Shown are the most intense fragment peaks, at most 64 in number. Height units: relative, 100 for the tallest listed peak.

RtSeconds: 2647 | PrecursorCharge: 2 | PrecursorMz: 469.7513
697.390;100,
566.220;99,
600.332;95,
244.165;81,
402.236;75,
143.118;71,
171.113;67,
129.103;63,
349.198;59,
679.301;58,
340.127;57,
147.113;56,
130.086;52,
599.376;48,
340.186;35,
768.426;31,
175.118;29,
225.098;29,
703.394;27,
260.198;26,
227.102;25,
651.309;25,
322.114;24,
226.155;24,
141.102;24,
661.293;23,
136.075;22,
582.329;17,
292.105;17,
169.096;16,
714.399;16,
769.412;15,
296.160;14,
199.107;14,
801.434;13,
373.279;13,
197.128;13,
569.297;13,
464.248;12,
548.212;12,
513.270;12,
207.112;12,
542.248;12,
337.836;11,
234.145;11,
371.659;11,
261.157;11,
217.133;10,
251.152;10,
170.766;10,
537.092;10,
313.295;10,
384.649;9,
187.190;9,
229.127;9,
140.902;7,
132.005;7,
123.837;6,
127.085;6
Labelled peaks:
* 147.113 = y1
* 260.198 = y2
* 373.279 = y3
* 599.376 = y5
* 714.399 = y6
* 801.434 = y7
* 225.098 = b2
* 340.127 = b3
* 566.220 = b5
* 679.301 = b6
* 129.103 = y1-H2O
* 130.086 = y1-NH3
* 697.390 = y6-NH3
* 349.198 = y6-NH3++
* 322.114 = b3-H2O
* 548.212 = b5-H2O
* 661.293 = b6-H2O
* 651.309 = a6
* 199.107 = internal PE-CO
* 227.102 = internal PE
* 340.186 = internal PEL
Assignment: HSDPELLK
Conf.: 99%
Molecular formula: C41H67N11O14 | Precursor mass error: +1.2 ppm | Cleavages seen: 6 of 7 | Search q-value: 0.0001 | From protein: DNA primase large subunit (PRIM2, P49643) | Location: 388-395

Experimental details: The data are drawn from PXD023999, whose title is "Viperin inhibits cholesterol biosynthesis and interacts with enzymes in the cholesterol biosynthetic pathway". The material is from Homo sapiens. Experimental condition: strain: HEK293T; material: cells; genotype: 3x-FLAG-viperin overexpression; treatment: anti-FLAG pull-down; extract: anti-FLAG immunoprecipitation. The digestion used trypsin. MS2 spectra: HCD, acquired on Orbitrap Fusion.